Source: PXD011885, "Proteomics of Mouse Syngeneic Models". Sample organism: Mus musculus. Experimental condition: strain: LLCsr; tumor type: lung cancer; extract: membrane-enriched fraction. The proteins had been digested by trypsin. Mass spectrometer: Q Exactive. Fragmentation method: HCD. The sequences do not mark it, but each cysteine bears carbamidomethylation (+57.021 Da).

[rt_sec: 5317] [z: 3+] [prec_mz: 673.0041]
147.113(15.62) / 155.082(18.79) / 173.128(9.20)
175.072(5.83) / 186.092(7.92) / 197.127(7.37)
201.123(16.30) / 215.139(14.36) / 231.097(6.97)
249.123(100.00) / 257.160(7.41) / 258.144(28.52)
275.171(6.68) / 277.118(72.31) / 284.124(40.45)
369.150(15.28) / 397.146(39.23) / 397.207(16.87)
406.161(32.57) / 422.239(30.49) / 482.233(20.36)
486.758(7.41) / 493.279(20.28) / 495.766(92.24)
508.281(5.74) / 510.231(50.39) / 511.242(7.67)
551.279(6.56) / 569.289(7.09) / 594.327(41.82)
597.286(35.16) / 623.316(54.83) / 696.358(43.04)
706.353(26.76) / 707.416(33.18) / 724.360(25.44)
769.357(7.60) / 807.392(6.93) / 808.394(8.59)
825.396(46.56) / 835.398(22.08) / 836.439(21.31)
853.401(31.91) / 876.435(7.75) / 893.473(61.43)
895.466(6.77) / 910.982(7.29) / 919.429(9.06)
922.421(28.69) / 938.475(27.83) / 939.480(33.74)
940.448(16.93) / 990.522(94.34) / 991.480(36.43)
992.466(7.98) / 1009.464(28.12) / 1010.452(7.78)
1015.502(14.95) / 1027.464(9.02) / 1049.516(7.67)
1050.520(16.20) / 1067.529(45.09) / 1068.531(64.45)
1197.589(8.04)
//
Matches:
  DSGHLLTESSPGELTAFQK | 0.99
Calculated mass: 2015.9800 Da
Precursor error: +5.2 ppm
Share of listed intensity explained: 58%
Bond coverage: 15 of 18
Species: Mus musculus
Residues whose order the peaks leave open: D1-H4
Fragment assignments:
| m/z | ion |
|---|---|
| 147.113 | y1 |
| 155.082 | int PG |
| 175.072 | a2 |
| 197.127 | int LT-H2O |
| 215.139 | int LT |
| 231.097 | int TE |
| 257.160 | y2-H2O |
| 258.144 | y2-NH3 |
| 275.171 | y2 |
| 284.124 | int PGE |
| 369.150 | a4 |
| 397.146 | b4 |
| 397.207 | int PGEL |
| 422.239 | y3 |
| 482.233 | a5 |
| 486.758 | y9-H2O^2 |
| 493.279 | y4 |
| 495.766 | y9^2 |
| 510.231 | b5 |
| 569.289 | int PGELTA |
| 594.327 | y5 |
| 623.316 | b6 |
| 706.353 | b7-H2O |
| 707.416 | y6 |
| 724.360 | b7 |
| 835.398 | b8-H2O |
| 836.439 | y7 |
| 853.401 | b8 |
| 876.435 | y8-NH3 |
| 893.473 | y8 |
| 922.421 | b9-H2O |
| 940.448 | b9 |
| 990.522 | y9 |
| 1009.464 | b10-H2O |
| 1027.464 | b10 |
Probably co-isolated: FEELEVSSFEK, charge 2, m/z 672.32; its peaks: b2 277.118, b3 406.161, y5 597.286, y6 696.358, y7 825.396, y9 1067.529